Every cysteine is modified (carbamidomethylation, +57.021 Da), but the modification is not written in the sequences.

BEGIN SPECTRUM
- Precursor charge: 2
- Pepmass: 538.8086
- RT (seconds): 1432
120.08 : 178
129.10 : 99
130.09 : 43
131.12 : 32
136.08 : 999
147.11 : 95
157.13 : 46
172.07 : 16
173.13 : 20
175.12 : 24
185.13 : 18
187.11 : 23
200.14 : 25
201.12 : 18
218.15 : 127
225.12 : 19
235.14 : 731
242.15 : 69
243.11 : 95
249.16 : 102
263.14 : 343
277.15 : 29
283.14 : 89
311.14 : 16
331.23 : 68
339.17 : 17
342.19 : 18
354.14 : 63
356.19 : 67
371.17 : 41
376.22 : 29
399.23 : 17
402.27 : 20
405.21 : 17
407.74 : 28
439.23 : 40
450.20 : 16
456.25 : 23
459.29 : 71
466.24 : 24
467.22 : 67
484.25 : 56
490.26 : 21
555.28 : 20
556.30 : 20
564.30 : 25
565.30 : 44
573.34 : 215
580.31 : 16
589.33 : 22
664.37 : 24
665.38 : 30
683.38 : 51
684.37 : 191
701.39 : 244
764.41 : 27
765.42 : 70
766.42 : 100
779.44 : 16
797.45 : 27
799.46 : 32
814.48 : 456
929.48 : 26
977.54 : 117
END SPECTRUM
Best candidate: VYLQNGAIAK
Assignment confidence: 0.99
Molecular formula: C49H81N13O14; Matched intensity: 78%; Bond coverage: 9 of 9; Stretches of unproven order: none
Fragment matches:
  129.10 y1-H2O
  130.09 y1-NH3
  136.08 Y immonium
  147.11 y1
  157.13 int AI-CO
  172.07 int NG
  185.13 int AI
  200.14 y2-H2O
  201.12 y2-NH3
  218.15 y2
  235.14 a2
  242.15 int LQ
  243.11 int QN
  249.16 int YL-CO
  263.14 b2
  277.15 int YL
  331.23 y3
  356.19 int LQN
  371.17 int QNGA
  376.22 b3
  399.23 y8-NH3^2+
  402.27 y4
  405.21 int YLQ
  407.74 y8^2+
  459.29 y5
  556.30 y6-NH3
  573.34 y6
  684.37 y7-NH3
  701.39 y7
  797.45 y8-NH3
  814.48 y8
  977.54 y9

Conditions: Cleaved with trypsin. Note that the data were acquired on Q Exactive HF with HCD fragmentation.